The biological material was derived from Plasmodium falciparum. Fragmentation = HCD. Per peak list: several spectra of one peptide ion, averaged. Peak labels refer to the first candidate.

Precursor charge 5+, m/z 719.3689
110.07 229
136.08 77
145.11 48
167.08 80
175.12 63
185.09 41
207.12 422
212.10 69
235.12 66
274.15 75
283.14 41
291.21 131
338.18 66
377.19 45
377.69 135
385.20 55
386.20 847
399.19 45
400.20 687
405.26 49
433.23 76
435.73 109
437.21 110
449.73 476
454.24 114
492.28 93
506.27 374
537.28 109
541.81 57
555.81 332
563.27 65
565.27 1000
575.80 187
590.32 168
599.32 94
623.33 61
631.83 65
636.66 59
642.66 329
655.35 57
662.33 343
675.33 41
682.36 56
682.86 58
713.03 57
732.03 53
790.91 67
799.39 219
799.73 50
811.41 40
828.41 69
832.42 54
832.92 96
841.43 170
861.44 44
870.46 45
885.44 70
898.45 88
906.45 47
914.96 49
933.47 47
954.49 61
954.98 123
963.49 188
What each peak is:
- 175.12: y1 +R
- 623.33: y4 +EYR
- 433.23: y6^2+ +LE
- 575.80: y8^2+ +RE
- 790.91: y12^2+
- 841.43: y13^2+ +T
- 914.96: y14^2+ +F
- 963.49: y15^2+ +P
- 642.66: y15^3+
- 713.03: y17^3+ +PN
- 732.03: y18^3+ +G
- 828.41: y21^3+ +STT
- 861.44: y22^3+ +V
- 274.15: b1 +[iTRAQ4plex]-E
- 437.21: b2 +Y
- 565.27: b3 +Q
- 662.33: b4 +P
- 799.39: b5 +H
- 400.20: b5^2+
- 898.45: b6 +V
- 449.73: b6^2+
- 506.27: b7^2+ +I
- 555.81: b8^2+ +V
- 599.32: b9^2+ +S
- 675.33: y10-NH3^2+
- 832.42: y13-H2O^2+
- 832.92: y13-NH3^2+
- 906.45: y14-NH3^2+
- 954.49: y15-H2O^2+
- 954.98: y15-NH3^2+
- 590.32: b9-H2O^2+
- 537.28: a3
- 870.46: a6
- 207.12: int. PH-CO
- 212.10: int. PN
- 235.12: int. PH
- 110.07: immonium H
- 136.08: immonium Y
- 145.11: cleaved tag
Top candidate: [iTRAQ4plex]-EYQPHVIVSTTGPNPFTTLTDRELEEYRR, 99%
Molecular formula: C156[13C]3H246N43[15N]O51 | Residues the ladder does not order: P13-N14, T18-D21, R22-E23, L24-E25, E26-R28